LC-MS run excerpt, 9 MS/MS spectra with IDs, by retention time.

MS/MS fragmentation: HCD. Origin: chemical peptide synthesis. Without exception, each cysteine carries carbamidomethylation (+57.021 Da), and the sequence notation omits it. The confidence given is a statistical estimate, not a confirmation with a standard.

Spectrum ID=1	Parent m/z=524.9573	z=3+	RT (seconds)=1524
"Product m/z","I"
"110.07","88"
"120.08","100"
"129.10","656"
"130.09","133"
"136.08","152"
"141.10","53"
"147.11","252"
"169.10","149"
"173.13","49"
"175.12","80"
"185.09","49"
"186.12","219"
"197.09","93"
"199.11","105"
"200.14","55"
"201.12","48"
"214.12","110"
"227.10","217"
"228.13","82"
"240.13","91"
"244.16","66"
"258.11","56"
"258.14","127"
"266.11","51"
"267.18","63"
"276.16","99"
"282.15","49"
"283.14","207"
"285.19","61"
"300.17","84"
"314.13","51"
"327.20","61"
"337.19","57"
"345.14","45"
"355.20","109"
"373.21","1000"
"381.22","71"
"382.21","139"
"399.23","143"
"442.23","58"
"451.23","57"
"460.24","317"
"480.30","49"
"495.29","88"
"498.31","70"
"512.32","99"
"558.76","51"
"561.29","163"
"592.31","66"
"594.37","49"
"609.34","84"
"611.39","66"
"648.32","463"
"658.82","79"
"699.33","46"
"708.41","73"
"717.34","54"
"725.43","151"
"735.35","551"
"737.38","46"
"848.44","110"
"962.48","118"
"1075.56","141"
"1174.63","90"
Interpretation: VNGKVLNLSSTSPEK
Conf.: 0.99
Peak annotations: {"y1": 147.11, "y2": 276.16, "y3": 373.21, "y4": 460.24, "y5": 561.29, "y6": 648.32, "y7": 735.35, "y8": 848.44, "y9": 962.48, "y10": 1075.56, "y11": 1174.63, "b2": 214.12, "b4": 399.23, "b5": 498.31, "b6": 611.39, "b7": 725.43, "y1-H2O": 129.10, "y1-NH3": 130.09, "y2-H2O": 258.14, "y3-H2O": 355.20, "y4-H2O": 442.23, "y7-H2O": 717.34, "b2-NH3": 197.09, "b4-H2O": 381.22, "b4-NH3": 382.21, "b5-H2O": 480.30, "b6-NH3": 594.37, "b7-NH3": 708.41, "a2": 186.12, "int(LS-CO)": 173.13, "int(SP)": 185.09, "int(PE-CO)": 199.11, "int(LN-CO)": 200.14, "int(LS)": 201.12, "int(PE)": 227.10, "int(LN)": 228.13, "int(GKV)": 285.19, "int(NGK)": 300.17, "int(SPE)": 314.13, "int(VLN)": 327.20}

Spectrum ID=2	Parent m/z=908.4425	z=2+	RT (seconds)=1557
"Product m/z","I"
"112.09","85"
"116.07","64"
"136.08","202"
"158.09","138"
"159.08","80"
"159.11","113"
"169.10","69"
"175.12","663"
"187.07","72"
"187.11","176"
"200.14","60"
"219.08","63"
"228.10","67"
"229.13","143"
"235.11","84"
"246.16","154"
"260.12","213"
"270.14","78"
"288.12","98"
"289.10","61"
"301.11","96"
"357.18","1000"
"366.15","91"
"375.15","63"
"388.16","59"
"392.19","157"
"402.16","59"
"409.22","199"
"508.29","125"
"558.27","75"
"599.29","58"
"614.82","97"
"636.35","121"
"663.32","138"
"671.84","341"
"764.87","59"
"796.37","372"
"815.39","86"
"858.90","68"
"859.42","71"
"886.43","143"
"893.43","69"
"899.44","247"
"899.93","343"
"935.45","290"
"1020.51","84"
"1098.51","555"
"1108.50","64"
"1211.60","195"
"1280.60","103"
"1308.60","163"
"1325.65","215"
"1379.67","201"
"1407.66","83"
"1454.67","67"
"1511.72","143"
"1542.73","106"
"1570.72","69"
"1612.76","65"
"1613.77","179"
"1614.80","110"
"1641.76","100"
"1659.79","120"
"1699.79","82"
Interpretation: VSTGENLYRCQVYAR
Conf.: 0.99
Peak annotations: {"y1": 175.12, "y2": 246.16, "y3": 409.22, "y4": 508.29, "y5": 636.35, "y6": 796.37, "y8 2+": 558.27, "y9 2+": 614.82, "y10 2+": 671.84, "y12 2+": 764.87, "y13 2+": 815.39, "y14 2+": 858.90, "b2": 187.11, "b9": 1020.51, "b11": 1308.60, "b12": 1407.66, "b13": 1570.72, "b14": 1641.76, "y1-NH3": 158.09, "y2-NH3": 229.13, "y3-NH3": 392.19, "y7-NH3": 935.45, "y8-NH3": 1098.51, "y9-NH3": 1211.60, "y10-NH3": 1325.65, "y10-NH3 2+": 663.32, "y11-NH3": 1454.67, "y12-NH3": 1511.72, "y13-NH3": 1612.76, "y14-NH3": 1699.79, "b2-H2O": 169.10, "b3-H2O": 270.14, "a2": 159.11, "a11": 1280.60, "a12": 1379.67, "a13": 1542.73, "a14": 1613.77, "parent-H2O 2+": 899.44, "parent-NH3 2+": 899.93, "int(TG)": 159.08, "int(GE)": 187.07, "int(YA)": 235.11, "int(TGE)": 288.12, "int(CQ)": 289.10, "int(GEN)": 301.11, "int(ENL)": 357.18, "int(STGE)": 375.15, "int(CQV)": 388.16, "int(TGEN)": 402.16, "imm. R-NH3": 112.09, "imm. Y": 136.08}

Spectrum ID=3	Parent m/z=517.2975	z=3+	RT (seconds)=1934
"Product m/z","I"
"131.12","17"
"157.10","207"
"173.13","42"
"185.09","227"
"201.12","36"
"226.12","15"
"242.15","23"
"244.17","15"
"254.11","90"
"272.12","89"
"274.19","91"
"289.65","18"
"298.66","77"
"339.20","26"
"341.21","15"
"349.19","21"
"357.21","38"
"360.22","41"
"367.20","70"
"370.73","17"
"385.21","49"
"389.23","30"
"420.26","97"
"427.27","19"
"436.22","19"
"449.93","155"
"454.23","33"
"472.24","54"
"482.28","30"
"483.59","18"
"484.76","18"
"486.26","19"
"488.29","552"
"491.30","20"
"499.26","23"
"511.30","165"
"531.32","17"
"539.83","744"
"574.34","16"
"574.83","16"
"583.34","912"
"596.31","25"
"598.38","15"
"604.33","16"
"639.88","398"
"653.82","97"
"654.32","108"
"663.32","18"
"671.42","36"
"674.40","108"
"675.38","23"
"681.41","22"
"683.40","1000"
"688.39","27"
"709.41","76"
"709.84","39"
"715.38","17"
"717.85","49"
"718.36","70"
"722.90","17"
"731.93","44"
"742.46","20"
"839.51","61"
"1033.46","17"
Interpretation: SPSLSPQLAAPIRGR
Conf.: 0.99
Peak annotations: {"y5": 598.38, "y7 2+": 370.73, "y8 2+": 427.27, "y9 2+": 491.30, "y10 2+": 539.83, "y11 2+": 583.34, "y12 2+": 639.88, "y13 2+": 683.40, "y14 2+": 731.93, "y14 3+": 488.29, "b2": 185.09, "b3": 272.12, "b4": 385.21, "b5": 472.24, "b14 2+": 688.39, "y10-NH3 2+": 531.32, "y11-H2O 2+": 574.34, "y11-NH3 2+": 574.83, "y13-H2O 2+": 674.40, "b3-H2O": 254.11, "b4-H2O": 367.20, "b5-H2O": 454.23, "a2": 157.10, "a4": 357.21, "parent-H2O 3+": 511.30, "int(SL-CO)": 173.13, "int(SL)": 201.12, "int(PQ)": 226.12, "int(QL)": 242.15, "int(PQL)": 339.20}
Probably co-isolated: PRGTSPLPAGQVLVR, 3+, precursor 516.64. Ions: y2 274.19, b5 499.26, y6 671.42, y7 742.46, y8 839.51

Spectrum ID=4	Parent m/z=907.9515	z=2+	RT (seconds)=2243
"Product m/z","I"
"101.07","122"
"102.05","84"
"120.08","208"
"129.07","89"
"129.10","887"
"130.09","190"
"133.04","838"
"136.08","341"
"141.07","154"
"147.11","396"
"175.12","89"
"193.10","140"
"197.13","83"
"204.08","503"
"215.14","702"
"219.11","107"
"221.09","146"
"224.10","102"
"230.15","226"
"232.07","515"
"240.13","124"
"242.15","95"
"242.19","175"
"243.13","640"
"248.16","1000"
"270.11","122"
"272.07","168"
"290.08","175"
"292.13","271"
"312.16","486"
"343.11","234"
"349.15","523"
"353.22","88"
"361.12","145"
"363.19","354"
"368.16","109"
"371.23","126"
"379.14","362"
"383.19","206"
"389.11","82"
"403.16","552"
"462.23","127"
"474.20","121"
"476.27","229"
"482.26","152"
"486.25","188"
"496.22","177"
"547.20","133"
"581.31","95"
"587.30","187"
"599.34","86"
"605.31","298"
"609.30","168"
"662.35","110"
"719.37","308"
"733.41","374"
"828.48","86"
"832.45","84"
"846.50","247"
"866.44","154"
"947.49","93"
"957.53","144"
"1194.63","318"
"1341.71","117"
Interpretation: LECAFGYQLKEIDTK
Conf.: 0.99
Peak annotations: {"y1": 147.11, "y2": 248.16, "y3": 363.19, "y4": 476.27, "y5": 605.31, "y6": 733.41, "y7": 846.50, "y10": 1194.63, "y11": 1341.71, "b2": 243.13, "b3": 403.16, "b4": 474.20, "y1-H2O": 129.10, "y1-NH3": 130.09, "y2-H2O": 230.15, "y5-H2O": 587.30, "y7-H2O": 828.48, "y8-NH3": 957.53, "y11-H2O 2+": 662.35, "a2": 215.14, "int(GY-CO)": 193.10, "int(CA-CO)": 204.08, "int(AF)": 219.11, "int(GY)": 221.09, "int(CA)": 232.07, "int(QL)": 242.15, "int(LK)": 242.19, "int(EC-H2O)": 272.07, "int(EC)": 290.08, "int(YQ)": 292.13, "int(ECA-H2O)": 343.11, "int(GYQ)": 349.15, "int(LKE-H2O)": 353.22, "int(ECA)": 361.12, "int(FGY)": 368.16, "int(LKE)": 371.23, "int(CAF)": 379.14, "int(GYQL)": 462.23, "int(KEID)": 486.25, "imm. Q": 101.07, "imm. E": 102.05, "imm. F": 120.08, "imm. C(cam)": 133.04, "imm. Y": 136.08}

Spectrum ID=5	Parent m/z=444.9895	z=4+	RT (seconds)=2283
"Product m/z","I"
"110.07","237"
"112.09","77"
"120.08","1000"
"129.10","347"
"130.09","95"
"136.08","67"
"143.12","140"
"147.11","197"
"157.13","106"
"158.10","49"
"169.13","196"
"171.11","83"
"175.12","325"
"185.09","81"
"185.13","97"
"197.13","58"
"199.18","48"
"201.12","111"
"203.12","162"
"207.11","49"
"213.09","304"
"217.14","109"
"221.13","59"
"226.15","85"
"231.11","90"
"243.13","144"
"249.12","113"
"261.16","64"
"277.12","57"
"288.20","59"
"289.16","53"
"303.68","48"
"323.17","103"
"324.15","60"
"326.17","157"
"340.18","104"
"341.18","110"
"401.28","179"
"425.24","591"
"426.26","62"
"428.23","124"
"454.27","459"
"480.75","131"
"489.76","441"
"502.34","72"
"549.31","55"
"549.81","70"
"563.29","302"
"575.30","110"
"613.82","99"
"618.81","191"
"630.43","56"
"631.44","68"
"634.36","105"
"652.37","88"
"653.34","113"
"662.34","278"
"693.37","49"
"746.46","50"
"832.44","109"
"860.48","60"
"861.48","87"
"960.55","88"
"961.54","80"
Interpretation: KPDIPTFEGLSFRNR
Conf.: 0.99
Peak annotations: {"y1": 175.12, "y2": 289.16, "y5 2+": 340.18, "y7 2+": 425.24, "y8 2+": 489.76, "y9 2+": 563.29, "y10 2+": 613.82, "y11 2+": 662.34, "b2": 226.15, "b3": 341.18, "b4": 454.27, "b6": 652.37, "y3-NH3": 428.23, "y4-NH3": 575.30, "y7-NH3": 832.44, "y8-H2O 2+": 480.75, "y11-H2O 2+": 653.34, "b3-H2O": 323.17, "b3-NH3": 324.15, "b6-H2O": 634.36, "int(GL-CO)": 143.12, "int(GL)": 171.11, "int(PD-CO)": 185.09, "int(LS)": 201.12, "int(PD)": 213.09, "int(TF-CO)": 221.13, "int(TF-H2O)": 231.11, "int(TF)": 249.12, "int(FE)": 277.12, "int(PDI)": 326.17, "imm. R-NH3": 112.09, "imm. F": 120.08}

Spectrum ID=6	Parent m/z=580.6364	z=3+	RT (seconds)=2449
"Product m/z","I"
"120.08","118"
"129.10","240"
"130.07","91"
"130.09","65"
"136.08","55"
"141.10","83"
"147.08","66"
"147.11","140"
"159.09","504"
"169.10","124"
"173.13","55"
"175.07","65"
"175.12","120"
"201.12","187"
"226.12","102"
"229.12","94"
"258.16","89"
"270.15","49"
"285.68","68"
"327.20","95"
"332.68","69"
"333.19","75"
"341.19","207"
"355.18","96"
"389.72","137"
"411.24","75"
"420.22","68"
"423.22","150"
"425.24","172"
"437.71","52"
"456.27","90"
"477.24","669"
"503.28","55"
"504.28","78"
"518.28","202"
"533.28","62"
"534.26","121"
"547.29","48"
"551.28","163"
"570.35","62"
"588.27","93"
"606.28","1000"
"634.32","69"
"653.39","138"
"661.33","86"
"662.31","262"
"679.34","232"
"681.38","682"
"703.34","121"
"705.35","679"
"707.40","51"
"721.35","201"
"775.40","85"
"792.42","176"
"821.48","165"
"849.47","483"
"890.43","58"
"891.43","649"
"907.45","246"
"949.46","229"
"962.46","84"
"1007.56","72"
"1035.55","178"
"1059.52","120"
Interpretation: WRLPQPAWVEGSSAR
Conf.: 0.99
Peak annotations: {"y1": 175.12, "y3": 333.19, "y4": 420.22, "y5": 477.24, "y6": 606.28, "y7": 705.35, "y8": 891.43, "y9": 962.46, "y10": 1059.52, "b3": 456.27, "b5": 681.38, "b5 2+": 341.19, "b6 2+": 389.72, "b7": 849.47, "b7 2+": 425.24, "b8": 1035.55, "b8 2+": 518.28, "y6-H2O": 588.27, "y8-NH3 2+": 437.71, "b5-NH3 2+": 332.68, "a5": 653.39, "a7": 821.48, "a8": 1007.56, "int(PA-CO)": 141.10, "int(PA)": 169.10, "int(VE-CO)": 201.12, "int(PQ)": 226.12, "int(VE)": 229.12, "int(PAW)": 355.18, "imm. W": 159.09}
Probably co-isolated: SSLKSMSLDLQQFEK, 3+, precursor 580.97. Ions: y1 147.11, b2 175.07, y3 423.22, b5 503.28, y4 551.28, b6 634.32, y5 679.34, b7 721.35, y6 792.42, y7 907.45, b9 949.46

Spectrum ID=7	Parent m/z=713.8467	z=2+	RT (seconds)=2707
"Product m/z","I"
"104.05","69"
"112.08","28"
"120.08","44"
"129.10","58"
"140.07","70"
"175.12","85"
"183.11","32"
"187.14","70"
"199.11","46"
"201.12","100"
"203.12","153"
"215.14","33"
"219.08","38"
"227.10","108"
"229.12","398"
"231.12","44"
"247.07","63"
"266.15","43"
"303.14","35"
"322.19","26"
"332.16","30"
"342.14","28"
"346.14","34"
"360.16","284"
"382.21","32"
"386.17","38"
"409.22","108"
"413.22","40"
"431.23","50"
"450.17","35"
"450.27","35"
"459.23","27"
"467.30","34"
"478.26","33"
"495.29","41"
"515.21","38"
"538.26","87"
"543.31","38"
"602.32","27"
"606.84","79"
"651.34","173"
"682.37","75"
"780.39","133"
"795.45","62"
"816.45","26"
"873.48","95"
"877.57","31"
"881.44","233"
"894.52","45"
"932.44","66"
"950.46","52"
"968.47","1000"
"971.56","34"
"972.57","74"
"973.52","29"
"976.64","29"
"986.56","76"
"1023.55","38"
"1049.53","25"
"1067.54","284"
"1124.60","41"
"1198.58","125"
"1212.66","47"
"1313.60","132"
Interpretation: IDMVSTELESFR
Conf.: 0.99
Peak annotations: {"y1": 175.12, "y2": 322.19, "y3": 409.22, "y4": 538.26, "y5": 651.34, "y6": 780.39, "y7": 881.44, "y8": 968.47, "y9": 1067.54, "y10": 1198.58, "y11": 1313.60, "b2": 229.12, "b3": 360.16, "b4": 459.23, "y8-H2O": 950.46, "y9-H2O": 1049.53, "a2": 201.12, "a3": 332.16, "a4": 431.23, "int(MV-CO)": 203.12, "int(DM-CO)": 219.08, "int(MV)": 231.12, "int(DM)": 247.07, "int(DMV)": 346.14, "imm. M": 104.05, "imm. F": 120.08}

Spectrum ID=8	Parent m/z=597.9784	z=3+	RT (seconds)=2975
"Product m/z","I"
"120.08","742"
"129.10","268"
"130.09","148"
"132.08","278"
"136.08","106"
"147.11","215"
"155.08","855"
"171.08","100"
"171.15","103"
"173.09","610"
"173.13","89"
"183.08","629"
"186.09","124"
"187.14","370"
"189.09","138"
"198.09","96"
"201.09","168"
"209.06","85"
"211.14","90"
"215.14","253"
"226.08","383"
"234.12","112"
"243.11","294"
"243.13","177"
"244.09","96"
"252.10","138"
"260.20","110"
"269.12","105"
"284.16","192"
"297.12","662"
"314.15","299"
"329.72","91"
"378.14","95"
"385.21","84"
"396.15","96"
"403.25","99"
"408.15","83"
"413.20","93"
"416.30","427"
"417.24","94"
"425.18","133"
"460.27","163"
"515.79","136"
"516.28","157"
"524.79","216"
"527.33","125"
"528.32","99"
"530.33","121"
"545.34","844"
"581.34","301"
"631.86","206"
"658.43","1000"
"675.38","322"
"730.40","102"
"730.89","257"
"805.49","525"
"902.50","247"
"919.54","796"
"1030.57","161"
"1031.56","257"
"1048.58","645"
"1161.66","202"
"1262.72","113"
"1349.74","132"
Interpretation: EANQSTLENFLERLK
Conf.: 0.99
Peak annotations: {"y1": 147.11, "y2": 260.20, "y3": 416.30, "y4": 545.34, "y5": 658.43, "y5 2+": 329.72, "y6": 805.49, "y6 2+": 403.25, "y7": 919.54, "y7 2+": 460.27, "y8": 1048.58, "y8 2+": 524.79, "y9": 1161.66, "y9 2+": 581.34, "y10": 1262.72, "y10 2+": 631.86, "y11": 1349.74, "y11 2+": 675.38, "b2": 201.09, "y1-H2O": 129.10, "y1-NH3": 130.09, "y4-H2O": 527.33, "y7-NH3": 902.50, "y8-H2O": 1030.57, "y8-NH3": 1031.56, "y8-H2O 2+": 515.79, "y8-NH3 2+": 516.28, "y12-H2O 2+": 730.40, "y12-NH3 2+": 730.89, "b2-H2O": 183.08, "b3-H2O": 297.12, "b4-H2O": 425.18, "a2": 173.09, "int(ST-H2O)": 171.08, "int(AN)": 186.09, "int(TL-CO)": 187.14, "int(ST)": 189.09, "int(TL)": 215.14, "int(EN-H2O)": 226.08, "int(NQ)": 243.11, "int(LE)": 243.13, "int(EN)": 244.09, "int(ANQ)": 314.15, "imm. F": 120.08}

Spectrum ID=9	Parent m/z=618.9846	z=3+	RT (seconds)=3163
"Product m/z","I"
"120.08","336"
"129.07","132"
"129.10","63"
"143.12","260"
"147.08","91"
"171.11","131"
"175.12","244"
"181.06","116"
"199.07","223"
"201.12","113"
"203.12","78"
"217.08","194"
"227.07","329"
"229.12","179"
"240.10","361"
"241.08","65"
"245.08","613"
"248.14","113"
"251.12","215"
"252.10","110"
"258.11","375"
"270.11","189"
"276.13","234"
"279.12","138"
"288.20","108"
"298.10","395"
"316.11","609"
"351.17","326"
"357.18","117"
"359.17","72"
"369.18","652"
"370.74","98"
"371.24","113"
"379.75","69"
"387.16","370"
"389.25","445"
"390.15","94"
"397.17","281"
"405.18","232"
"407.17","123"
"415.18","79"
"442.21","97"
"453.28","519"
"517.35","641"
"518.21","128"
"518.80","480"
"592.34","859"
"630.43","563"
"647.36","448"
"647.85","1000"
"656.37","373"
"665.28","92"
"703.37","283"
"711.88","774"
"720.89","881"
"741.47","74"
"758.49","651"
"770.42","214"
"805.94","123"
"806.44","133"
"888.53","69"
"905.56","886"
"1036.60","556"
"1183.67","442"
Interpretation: EDAVEQFMFQIKTLR
Conf.: 0.99
Peak annotations: {"y1": 175.12, "y2": 288.20, "y3": 389.25, "y4": 517.35, "y5": 630.43, "y6": 758.49, "y6 2+": 379.75, "y7": 905.56, "y7 2+": 453.28, "y8": 1036.60, "y8 2+": 518.80, "y9": 1183.67, "y9 2+": 592.34, "y10 2+": 656.37, "y11 2+": 720.89, "y12 2+": 770.42, "y13 2+": 805.94, "b2": 245.08, "b3": 316.11, "b4": 415.18, "y3-H2O": 371.24, "y6-NH3": 741.47, "y6-H2O 2+": 370.74, "y7-NH3": 888.53, "y10-H2O 2+": 647.36, "y10-NH3 2+": 647.85, "y11-H2O 2+": 711.88, "b2-H2O": 227.07, "b3-H2O": 298.10, "b4-H2O": 397.17, "a2": 217.08, "int(AV-CO)": 143.12, "int(AV)": 171.11, "int(VE-CO)": 201.12, "int(VE)": 229.12, "int(EQ-H2O)": 240.10, "int(QF-CO)": 248.14, "int(FM-CO)": 251.12, "int(EQ)": 258.11, "int(QF)": 276.13, "int(FM)": 279.12, "int(VEQ)": 357.18, "int(EQF-H2O)": 387.16, "int(EQF)": 405.18, "int(QFM)": 407.17, "imm. F": 120.08, "y13 2+ iso1": 806.44}